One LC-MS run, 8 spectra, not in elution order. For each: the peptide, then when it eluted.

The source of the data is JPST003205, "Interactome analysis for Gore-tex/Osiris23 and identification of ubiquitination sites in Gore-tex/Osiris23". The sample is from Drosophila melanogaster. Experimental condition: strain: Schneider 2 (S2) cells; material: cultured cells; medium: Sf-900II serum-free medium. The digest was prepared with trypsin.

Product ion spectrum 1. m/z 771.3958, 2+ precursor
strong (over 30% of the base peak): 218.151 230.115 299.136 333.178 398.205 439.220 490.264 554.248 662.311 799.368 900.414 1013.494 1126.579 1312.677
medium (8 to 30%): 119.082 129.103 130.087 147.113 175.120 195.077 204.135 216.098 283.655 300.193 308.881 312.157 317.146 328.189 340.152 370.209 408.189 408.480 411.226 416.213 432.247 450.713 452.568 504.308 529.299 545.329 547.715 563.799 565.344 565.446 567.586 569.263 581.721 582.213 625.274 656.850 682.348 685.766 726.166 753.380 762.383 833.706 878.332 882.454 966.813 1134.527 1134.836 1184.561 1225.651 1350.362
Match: TQSVLLTHGDSVER (0.99)
Annotated peaks: {"175.120": "y1", "216.098": "internal-QS", "230.115": "b2", "299.136": "b3-H2O", "300.193": "internal-SVL", "317.146": "b3", "398.205": "b4-H2O", "416.213": "b4", "450.713": "y8^2", "490.264": "y4", "529.299": "b5", "563.799": "y10^2", "656.850": "y12^2", "662.311": "y6", "762.383": "p-H2O^2", "799.368": "y7", "900.414": "y8", "1013.494": "y9", "1126.579": "y10", "1225.651": "y11", "1312.677": "y12"}
Elution time: 23.9 minutes

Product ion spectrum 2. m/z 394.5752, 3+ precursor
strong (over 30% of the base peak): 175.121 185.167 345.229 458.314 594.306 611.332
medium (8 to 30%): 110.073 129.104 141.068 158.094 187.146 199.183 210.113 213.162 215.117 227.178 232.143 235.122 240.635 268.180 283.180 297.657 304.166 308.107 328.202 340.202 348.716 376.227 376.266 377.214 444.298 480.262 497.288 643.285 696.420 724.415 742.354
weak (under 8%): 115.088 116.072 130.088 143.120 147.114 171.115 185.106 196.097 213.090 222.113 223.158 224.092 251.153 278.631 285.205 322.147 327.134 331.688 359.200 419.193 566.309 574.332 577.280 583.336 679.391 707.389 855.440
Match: KRPDNIILGR (0.99)
Annotated peaks: {"143.120": "internal-LG-CO", "158.094": "y1-NH3", "171.115": "internal-LG", "175.121": "y1", "199.183": "internal-II-CO", "213.090": "internal-PD", "215.117": "y2-NH3", "227.178": "internal-II", "232.143": "y2", "240.635": "b4-NH3^2", "268.180": "b2-NH3", "285.205": "b2", "297.657": "b5-NH3^2", "327.134": "internal-PDN", "328.202": "y3-NH3", "345.229": "y3", "458.314": "y4", "480.262": "b4-NH3", "497.288": "b4", "583.336": "a5", "594.306": "b5-NH3", "611.332": "b5", "696.420": "a6", "707.389": "b6-NH3", "724.415": "b6"}
Elution time: 22.3 minutes

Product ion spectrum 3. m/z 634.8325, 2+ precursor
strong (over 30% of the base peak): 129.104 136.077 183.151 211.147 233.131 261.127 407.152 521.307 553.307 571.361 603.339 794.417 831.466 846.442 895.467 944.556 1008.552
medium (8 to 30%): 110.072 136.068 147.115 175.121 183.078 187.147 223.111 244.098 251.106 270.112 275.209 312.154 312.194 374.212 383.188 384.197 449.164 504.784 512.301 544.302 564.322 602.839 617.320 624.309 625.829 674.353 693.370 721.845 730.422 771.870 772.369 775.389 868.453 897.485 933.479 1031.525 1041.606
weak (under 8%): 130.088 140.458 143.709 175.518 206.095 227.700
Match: YPLTTEAAM[Oxidation]KK (0.99)
Annotated peaks: {"129.104": "y1-H2O", "130.088": "y1-NH3", "136.077": "immonium Y", "147.115": "y1", "183.151": "internal-PL-CO", "211.147": "internal-PL", "233.131": "a2", "261.127": "b2", "275.209": "y2", "312.194": "internal-PLT", "374.212": "b3", "504.784": "y9^2", "521.307": "y10-CH4SO^2", "544.302": "y10-H2O^2", "553.307": "y10^2", "564.322": "y5", "602.839": "p-CH4SO^2", "603.339": "p-CH4SO^2 M+1", "625.829": "p-H2O^2", "693.370": "y6", "730.422": "y7-CH4SO", "794.417": "y7", "831.466": "y8-CH4SO", "895.467": "y8", "944.556": "y9-CH4SO", "1008.552": "y9", "1041.606": "y10-CH4SO"}
Elution time: 19.3 minutes

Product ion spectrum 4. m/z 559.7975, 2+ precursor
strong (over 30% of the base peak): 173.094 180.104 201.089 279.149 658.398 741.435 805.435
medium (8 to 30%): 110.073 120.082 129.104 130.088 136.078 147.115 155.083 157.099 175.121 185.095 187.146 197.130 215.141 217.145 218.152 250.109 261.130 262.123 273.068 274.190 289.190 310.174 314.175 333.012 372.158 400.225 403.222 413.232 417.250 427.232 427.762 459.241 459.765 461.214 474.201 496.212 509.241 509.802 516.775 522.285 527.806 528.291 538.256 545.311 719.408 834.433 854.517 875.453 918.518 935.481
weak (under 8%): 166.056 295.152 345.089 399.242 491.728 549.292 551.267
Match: AEIM[Oxidation]LQQAAK (0.99)
Annotated peaks: {"129.104": "y1-H2O", "130.088": "y1-NH3", "147.115": "y1", "173.094": "a2", "201.089": "b2", "218.152": "y2", "261.130": "internal-IM[Oxidation]", "289.190": "y3", "314.175": "b3", "399.242": "y4-H2O", "400.225": "y4-NH3", "403.222": "y7^2", "417.250": "y4", "427.762": "y8-CH4SO^2", "459.765": "y8^2", "461.214": "b4", "527.806": "p-CH4SO^2", "545.311": "y5", "658.398": "y6", "741.435": "y7-CH4SO", "805.435": "y7", "854.517": "y8-CH4SO", "918.518": "y8"}
Elution time: 22.7 minutes

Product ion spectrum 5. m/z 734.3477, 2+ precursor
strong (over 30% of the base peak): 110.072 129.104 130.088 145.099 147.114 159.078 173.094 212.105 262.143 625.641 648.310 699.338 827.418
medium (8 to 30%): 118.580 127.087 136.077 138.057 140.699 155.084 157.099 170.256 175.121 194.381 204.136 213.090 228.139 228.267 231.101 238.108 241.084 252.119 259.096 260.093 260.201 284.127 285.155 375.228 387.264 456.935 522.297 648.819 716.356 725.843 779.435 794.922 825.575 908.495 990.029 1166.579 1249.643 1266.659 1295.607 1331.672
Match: ATEEEEKEFIDK (0.99)
Annotated peaks: {"129.104": "y1-H2O", "130.088": "y1-NH3", "145.099": "a2", "147.114": "y1", "155.084": "b2-H2O", "173.094": "b2", "262.143": "y2", "284.127": "b3-H2O", "375.228": "y3", "522.297": "y4", "648.310": "y10^2", "725.843": "p-NH3^2", "779.435": "y6", "908.495": "y7", "1166.579": "y9", "1295.607": "y10"}
Elution time: 21.8 minutes

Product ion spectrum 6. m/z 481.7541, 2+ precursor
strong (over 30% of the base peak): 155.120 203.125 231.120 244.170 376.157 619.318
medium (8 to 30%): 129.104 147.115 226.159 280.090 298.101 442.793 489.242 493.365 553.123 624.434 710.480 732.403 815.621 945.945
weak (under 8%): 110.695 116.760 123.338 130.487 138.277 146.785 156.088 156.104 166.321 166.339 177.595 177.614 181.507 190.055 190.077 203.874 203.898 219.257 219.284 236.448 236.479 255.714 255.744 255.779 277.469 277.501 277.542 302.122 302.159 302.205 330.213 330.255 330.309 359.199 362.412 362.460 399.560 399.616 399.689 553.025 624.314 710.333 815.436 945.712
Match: VMLPYDPK (0.99)
Annotated peaks: {"129.104": "y1-H2O", "147.115": "y1", "203.125": "a2", "226.159": "y2-H2O", "231.120": "b2", "244.170": "y2", "359.199": "y3", "376.157": "internal-PYD", "489.242": "internal-LPYD", "619.318": "y5", "732.403": "y6"}
Elution time: 30.0 minutes

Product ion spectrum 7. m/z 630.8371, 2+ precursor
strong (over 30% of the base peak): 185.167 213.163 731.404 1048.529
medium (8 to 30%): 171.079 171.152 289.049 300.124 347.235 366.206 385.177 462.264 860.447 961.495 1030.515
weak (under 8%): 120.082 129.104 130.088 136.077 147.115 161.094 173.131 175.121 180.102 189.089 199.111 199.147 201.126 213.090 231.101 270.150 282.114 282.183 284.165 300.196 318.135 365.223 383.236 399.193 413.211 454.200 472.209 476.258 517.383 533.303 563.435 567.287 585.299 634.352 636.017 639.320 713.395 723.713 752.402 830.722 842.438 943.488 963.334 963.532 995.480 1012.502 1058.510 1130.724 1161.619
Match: VLSTEPTADSIK (0.99)
Annotated peaks: {"129.104": "y1-H2O", "130.088": "y1-NH3", "147.115": "y1", "161.094": "internal-ST-CO", "171.079": "internal-ST-H2O", "173.131": "internal-LS-CO", "185.167": "a2", "189.089": "internal-ST", "199.111": "internal-PT", "201.126": "internal-LS", "213.090": "internal-TE-H2O", "213.163": "b2", "231.101": "internal-TE", "270.150": "internal-PTA", "282.183": "b3-H2O", "300.124": "internal-STE-H2O", "300.196": "b3", "318.135": "internal-STE", "347.235": "y3", "366.206": "y7^2", "383.236": "b4-H2O", "385.177": "internal-PTAD", "399.193": "internal-EPTA", "462.264": "y4", "472.209": "internal-PTADS", "533.303": "y5", "585.299": "internal-PTADSI", "634.352": "y6", "713.395": "y7-H2O", "731.404": "y7", "842.438": "y8-H2O", "860.447": "y8", "943.488": "y9-H2O", "961.495": "y9", "1030.515": "y10-H2O", "1048.529": "y10", "1161.619": "y11"}
Elution time: 24.0 minutes

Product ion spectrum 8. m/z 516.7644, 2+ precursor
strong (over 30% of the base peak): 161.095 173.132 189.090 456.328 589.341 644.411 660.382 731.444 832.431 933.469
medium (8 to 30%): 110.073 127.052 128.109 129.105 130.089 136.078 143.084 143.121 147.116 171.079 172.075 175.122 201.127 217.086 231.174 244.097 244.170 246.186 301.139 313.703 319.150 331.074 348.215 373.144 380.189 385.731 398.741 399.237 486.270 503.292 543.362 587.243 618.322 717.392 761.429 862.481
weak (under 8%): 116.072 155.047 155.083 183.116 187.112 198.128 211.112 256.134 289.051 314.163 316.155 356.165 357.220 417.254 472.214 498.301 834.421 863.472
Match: VTDVDQEVK (0.99)
Annotated peaks: {"129.105": "y1-H2O", "130.089": "y1-NH3", "147.116": "y1", "173.132": "a2", "183.116": "b2-H2O", "201.127": "b2", "246.186": "y2", "316.155": "b3", "357.220": "y3-H2O", "486.270": "y4-NH3", "503.292": "y4", "618.322": "y5", "717.392": "y6", "933.469": "y8"}
Elution time: 17.3 minutes